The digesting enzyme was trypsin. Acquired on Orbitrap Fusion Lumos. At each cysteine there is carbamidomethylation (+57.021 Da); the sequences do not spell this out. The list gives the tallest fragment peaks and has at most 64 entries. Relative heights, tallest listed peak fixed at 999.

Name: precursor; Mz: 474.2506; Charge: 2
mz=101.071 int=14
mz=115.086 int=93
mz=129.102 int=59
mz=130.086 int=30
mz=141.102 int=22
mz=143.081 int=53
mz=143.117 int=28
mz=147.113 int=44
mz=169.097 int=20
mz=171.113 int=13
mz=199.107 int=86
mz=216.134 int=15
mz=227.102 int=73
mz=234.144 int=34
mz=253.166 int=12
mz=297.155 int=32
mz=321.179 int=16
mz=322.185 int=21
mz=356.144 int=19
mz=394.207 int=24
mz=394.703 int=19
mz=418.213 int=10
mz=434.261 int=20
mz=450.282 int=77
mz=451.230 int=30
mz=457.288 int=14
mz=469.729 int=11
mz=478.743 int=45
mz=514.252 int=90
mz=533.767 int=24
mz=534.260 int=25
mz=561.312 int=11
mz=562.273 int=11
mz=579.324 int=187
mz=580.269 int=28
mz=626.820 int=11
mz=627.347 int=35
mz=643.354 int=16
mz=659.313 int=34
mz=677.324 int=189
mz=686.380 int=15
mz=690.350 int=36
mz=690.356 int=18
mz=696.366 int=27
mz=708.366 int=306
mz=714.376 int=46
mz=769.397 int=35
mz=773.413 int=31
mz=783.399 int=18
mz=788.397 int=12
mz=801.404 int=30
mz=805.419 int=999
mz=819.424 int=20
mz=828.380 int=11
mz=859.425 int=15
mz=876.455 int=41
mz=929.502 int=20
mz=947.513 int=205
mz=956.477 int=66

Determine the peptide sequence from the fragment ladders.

The precursor is at m/z 474.2506, its charge is 2+, and its neutral mass is 946.487 Da.

From the C-terminus, the y series, with water plus one proton (19.018) as its origin:
y1 147.113: +128.095 = K
y3 450.282: +303.169 = a mass that would fit F + R
y4 579.324: +129.042 = E
y5 708.366: +129.042 = E
y6 805.419: +97.053 = P
y7 876.455: +71.036 = A
The gap from the last y ion to the whole peptide (MH+) is 71.04, which corresponds to A

So far the sequence reads AAPEE(303.169 Da)K, with masses in place of the unread parts.

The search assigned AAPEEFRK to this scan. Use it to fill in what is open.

FR weighs 303.170, for the gap of 303.169.
Its calculated mass is 946.487 Da, and the precursor gives 946.487.

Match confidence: high, 99%
Ion assignments: 805.42 [y6], 708.37 [y5], 579.32 [y4], 115.09 [a2], 199.11 [internal PE-CO], 450.28 [y3], 227.10 [internal PE], 129.10 [y1-H2O], 143.08 [b2], 147.11 [y1], 876.46 [y7], 659.31 [internal PEEFR], 130.09 [y1-NH3], 394.21 [y6-H2O++], 141.10 [internal AP-CO], 169.10 [internal AP], 394.70 [y6-NH3++], 356.14 [internal PEE], 690.36 [y5-H2O], 859.43 [y7-NH3], 788.40 [y6-NH3], 561.31 [y4-H2O]